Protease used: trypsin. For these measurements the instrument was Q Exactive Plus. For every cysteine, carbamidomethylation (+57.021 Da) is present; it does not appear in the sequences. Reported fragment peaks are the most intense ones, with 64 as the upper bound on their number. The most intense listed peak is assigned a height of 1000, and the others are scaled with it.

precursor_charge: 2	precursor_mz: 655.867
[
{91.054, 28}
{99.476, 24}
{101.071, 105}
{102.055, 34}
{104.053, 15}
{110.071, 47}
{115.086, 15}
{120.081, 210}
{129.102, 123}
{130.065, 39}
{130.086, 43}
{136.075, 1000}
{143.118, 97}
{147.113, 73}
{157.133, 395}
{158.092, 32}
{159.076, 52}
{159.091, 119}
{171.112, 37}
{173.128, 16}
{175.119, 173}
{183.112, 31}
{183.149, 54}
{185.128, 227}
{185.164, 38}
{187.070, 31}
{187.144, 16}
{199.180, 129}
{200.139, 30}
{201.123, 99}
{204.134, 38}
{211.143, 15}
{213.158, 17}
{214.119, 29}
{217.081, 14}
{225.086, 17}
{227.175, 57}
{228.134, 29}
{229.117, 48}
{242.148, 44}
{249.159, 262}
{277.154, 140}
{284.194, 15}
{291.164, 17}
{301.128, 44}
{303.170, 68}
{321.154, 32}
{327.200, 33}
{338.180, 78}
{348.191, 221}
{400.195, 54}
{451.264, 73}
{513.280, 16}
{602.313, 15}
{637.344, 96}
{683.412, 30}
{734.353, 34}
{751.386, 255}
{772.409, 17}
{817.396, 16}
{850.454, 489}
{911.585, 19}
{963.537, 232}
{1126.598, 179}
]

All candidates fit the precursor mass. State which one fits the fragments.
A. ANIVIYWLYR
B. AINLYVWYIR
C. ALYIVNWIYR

Option C, ALYIVNWIYR.

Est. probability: 0.99
Peak identities: imm Y (136.075) | a2 (157.133) | y1-NH3 (158.092) | imm W (159.091) | y1 (175.119) | b2 (185.128) | internal IV-CO (185.164) | internal IV (213.158) | internal VN (214.119) | internal LY-CO (249.159) | internal LY (277.154) | internal NW (301.128) | y2-NH3 (321.154) | internal IVN (327.200) | y2 (338.180) | b3 (348.191) | internal VNW (400.195) | y3 (451.264) | internal IVNW (513.280) | y4 (637.344) | y5-NH3 (734.353) | y5 (751.386) | y6 (850.454) | y7 (963.537) | y8 (1126.598)